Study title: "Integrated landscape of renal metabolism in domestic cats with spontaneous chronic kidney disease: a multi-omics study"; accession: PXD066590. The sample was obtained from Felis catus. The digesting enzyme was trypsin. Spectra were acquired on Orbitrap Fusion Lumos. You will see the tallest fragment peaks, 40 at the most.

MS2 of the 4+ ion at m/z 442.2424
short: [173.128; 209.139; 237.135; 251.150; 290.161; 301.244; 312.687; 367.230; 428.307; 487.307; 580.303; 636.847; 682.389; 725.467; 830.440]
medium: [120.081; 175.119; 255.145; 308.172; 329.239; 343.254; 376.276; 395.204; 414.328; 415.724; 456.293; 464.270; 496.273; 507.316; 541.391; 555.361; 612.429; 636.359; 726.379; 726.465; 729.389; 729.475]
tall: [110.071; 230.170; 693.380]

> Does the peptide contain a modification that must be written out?
Yes, record a TMT 6/10/11-plex tag on K14.

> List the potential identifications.
SGIHVLSIEHGEMK[+229.1629]
Conf.: 99%

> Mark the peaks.
y1 376.276, y2 507.316, y3 636.359, y4 693.380, y5 830.440, y5 2+ 415.724, y8 2+ 580.303, y9 2+ 636.847, b4 395.204, internal GIH 308.172, imm H 110.071, whole tag 230.170